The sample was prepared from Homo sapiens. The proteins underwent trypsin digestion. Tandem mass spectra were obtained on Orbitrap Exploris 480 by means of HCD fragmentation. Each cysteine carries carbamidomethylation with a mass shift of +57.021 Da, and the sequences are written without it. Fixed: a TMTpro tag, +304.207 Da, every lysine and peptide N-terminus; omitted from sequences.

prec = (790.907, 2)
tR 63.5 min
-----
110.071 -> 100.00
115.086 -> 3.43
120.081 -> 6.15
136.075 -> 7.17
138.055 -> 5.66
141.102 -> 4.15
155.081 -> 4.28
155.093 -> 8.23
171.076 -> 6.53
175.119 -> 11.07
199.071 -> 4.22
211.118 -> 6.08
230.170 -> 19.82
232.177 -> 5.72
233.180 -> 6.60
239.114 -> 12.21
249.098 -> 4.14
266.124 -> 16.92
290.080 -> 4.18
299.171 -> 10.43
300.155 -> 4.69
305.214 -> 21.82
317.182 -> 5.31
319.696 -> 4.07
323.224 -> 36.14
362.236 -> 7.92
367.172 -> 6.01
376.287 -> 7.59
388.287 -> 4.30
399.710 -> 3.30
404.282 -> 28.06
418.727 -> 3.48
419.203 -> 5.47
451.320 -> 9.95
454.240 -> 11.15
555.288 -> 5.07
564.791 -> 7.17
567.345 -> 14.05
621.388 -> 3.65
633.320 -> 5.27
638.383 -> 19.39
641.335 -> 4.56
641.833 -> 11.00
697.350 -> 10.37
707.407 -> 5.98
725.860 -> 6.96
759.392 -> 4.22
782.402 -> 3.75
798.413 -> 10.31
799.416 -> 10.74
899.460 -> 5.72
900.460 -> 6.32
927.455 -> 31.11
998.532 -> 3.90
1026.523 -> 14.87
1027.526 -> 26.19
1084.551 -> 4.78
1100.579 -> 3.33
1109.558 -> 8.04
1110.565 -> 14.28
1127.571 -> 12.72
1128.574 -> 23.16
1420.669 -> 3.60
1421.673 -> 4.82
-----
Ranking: {"VYACEVTHQGL": "high, 99%"}
PTMs: only the fixed ones; Formula: C63[13C]7H110N16[15N]2O21S; Bond coverage: 8 of 10; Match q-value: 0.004; Specificity: one end was not made by the enzyme
Fragment assignments:
- Imm-H, 110.071
- b5, 927.455
- b1, 404.282
- whole tag, 305.214
- b3, 638.383
- internal-HQ, 266.124
- b6, 1026.523
- b2, 567.345
- b7, 1127.571
- internal-TH, 239.114
- y4, 454.240
- y3-18, 299.171
- b4, 798.413
- b7-18, 1109.558
- a1, 376.287
- Imm-Y, 136.075
- a5 isotope, 900.460
- internal-TH-28, 211.118
- internal-THQ, 367.172
- a5, 899.460
- y3, 317.182
- y5, 555.288
- y3-17, 300.155
- internal-CE, 290.080
- a6, 998.532